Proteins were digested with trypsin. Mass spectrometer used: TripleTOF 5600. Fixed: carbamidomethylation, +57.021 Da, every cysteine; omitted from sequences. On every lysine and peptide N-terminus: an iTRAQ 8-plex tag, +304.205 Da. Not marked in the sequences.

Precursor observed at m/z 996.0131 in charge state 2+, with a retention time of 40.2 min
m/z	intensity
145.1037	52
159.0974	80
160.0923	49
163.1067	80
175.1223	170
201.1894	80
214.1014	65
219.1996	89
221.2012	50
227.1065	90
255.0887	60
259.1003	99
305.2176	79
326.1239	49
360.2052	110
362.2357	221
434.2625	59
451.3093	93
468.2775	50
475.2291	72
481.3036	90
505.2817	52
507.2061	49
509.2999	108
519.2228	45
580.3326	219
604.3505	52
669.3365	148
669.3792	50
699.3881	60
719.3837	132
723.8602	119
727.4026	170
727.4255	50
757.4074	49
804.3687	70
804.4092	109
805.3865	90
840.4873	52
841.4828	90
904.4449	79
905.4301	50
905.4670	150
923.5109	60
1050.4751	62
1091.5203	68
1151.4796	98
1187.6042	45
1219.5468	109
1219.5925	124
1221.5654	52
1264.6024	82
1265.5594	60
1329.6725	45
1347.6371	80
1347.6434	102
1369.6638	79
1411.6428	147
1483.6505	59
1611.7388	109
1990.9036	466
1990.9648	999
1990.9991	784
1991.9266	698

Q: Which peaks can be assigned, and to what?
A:
y1 175.12
y3 360.21
b1 362.24
y4 475.23
a2 481.30
b2 509.30
b3 580.33
b4 727.40
y7 804.37
b5 840.49
b6-18 923.51
y10 1151.48
b8 1187.60
y11 1264.60
y12 1411.64
y14-18 1611.74
precursor 1990.96

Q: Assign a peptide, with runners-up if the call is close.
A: GFAFITMDTVEDANR
Est. probability: 99%

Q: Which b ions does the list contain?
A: b1, b2, b3, b4, b5 and b8.

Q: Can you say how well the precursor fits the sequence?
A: That is an error of +17.3 ppm, since the calculated m/z is 995.9959.

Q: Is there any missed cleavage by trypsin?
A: None were missed.

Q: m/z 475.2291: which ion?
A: That peak, m/z 475.2291, is y4: the last 4 residues (DANR), charge 1+.